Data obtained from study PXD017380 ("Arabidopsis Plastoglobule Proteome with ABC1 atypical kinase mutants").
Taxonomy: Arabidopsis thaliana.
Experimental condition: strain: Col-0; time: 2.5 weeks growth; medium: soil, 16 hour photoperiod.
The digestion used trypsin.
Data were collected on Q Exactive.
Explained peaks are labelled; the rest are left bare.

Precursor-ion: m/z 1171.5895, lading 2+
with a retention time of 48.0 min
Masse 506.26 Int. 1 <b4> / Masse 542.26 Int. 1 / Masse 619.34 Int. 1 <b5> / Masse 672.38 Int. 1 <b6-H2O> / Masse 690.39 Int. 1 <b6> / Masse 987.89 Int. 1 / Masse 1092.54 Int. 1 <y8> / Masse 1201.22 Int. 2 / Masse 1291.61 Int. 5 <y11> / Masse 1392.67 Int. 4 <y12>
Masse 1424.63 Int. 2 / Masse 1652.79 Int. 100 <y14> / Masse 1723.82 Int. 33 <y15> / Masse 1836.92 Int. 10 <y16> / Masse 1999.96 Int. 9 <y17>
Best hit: TLQYLAPYTGAALAEYFMYR, probability 0.90
PTMs: none
Calculated mass: 2341.1453 Da
Error: +8.2 ppm
Source protein: ATP synthase subunit alpha, chloroplastic (atpA, P56757)
Species: Arabidopsis thaliana
Cleavage: one end was not made by the enzyme
Residues whose order the peaks leave open: T1-Q3, P7-Y8, G10-A12, L13-R20